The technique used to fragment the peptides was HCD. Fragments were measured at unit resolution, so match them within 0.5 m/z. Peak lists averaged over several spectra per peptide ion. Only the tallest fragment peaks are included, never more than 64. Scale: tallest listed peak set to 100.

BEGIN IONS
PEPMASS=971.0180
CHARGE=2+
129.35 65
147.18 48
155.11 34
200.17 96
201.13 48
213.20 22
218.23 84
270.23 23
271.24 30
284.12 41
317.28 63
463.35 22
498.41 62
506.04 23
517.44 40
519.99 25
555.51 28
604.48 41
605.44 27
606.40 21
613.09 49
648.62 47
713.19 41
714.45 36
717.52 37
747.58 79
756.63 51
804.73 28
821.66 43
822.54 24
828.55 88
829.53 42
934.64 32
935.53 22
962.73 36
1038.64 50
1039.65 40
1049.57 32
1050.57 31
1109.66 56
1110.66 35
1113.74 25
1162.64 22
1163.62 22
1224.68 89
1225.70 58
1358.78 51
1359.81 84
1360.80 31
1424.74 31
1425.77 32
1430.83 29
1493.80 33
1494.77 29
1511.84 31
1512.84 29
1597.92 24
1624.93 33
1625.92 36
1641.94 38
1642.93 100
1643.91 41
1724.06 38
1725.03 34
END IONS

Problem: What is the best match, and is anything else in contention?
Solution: LRLDSENPIADAESIVAK
Confidence in the match: 99%

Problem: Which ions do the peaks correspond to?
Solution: 147.18 -> y1; 218.23 -> y2; 317.28 -> y3; 517.44 -> y5; 717.52 -> y7; 1113.74 -> y11; 270.23 -> b2; 498.41 -> b4; 714.45 -> b6; 828.55 -> b7; 1038.64 -> b9; 519.99 -> b9++; 1109.66 -> b10; 555.51 -> b10++; 1224.68 -> b11; 613.09 -> b11++; 648.62 -> b12++; 1424.74 -> b13; 1511.84 -> b14; 756.63 -> b14++; 1624.93 -> b15; 1724.06 -> b16; 200.17 -> y2-H2O; 1493.80 -> b14-H2O; 829.53 -> b7 isotope; 1039.65 -> b9 isotope; 1110.66 -> b10 isotope; 1225.70 -> b11 isotope; 1512.84 -> b14 isotope; 1625.92 -> b15 isotope; 1725.03 -> b16 isotope

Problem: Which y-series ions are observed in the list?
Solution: y1, y2, y3, y5, y7 and y11.